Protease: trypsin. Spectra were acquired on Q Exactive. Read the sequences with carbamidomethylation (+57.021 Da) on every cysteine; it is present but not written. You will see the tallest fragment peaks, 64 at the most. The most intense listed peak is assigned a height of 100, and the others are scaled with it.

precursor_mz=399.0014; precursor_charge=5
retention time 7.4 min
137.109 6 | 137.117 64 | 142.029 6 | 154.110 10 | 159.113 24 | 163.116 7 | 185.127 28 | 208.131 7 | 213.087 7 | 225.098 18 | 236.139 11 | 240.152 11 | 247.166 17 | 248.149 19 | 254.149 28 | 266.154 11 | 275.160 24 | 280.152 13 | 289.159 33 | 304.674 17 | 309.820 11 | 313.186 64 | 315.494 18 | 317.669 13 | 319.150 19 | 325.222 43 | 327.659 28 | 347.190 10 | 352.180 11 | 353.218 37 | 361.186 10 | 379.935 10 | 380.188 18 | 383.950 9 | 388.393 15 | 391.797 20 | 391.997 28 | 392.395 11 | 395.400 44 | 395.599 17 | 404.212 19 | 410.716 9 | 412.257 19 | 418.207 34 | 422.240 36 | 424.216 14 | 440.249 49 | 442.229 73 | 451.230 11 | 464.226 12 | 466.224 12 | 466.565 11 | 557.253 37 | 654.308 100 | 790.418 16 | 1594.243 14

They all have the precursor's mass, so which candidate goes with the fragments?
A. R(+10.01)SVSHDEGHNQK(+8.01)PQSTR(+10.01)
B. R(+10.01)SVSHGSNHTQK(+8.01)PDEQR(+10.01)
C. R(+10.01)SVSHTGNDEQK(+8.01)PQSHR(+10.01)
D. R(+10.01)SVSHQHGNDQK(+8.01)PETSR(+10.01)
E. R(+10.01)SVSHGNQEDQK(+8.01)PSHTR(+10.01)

B = R(+10.01)SVSHGSNHTQK(+8.01)PDEQR(+10.01). Matched b and y ions per candidate: 5 for A, 15 for B, 6 for C, 5 for D and 6 for E.

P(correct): 0.99
Ions assigned: 654.308 is y5, 442.229 is y3, 313.186 is y2, 440.249 is b4, 395.400 is precursor-H2O^5, 325.222 is a3, 353.218 is b3, 557.253 is y4, 422.240 is b4-H2O, 418.207 is b8++, 289.159 is b5++, 254.149 is b2, 327.659 is y5++, 185.127 is y1, 412.257 is a4, 225.098 is int. SH, 395.599 is precursor-NH3^5, 790.418 is y6, 424.216 is y10+++, 317.669 is b6++, 280.152 is b5-H2O++, 352.180 is b7-H2O++, 451.230 is y7-NH3++, 236.139 is b2-H2O, 361.186 is b7++, 213.087 is int. PD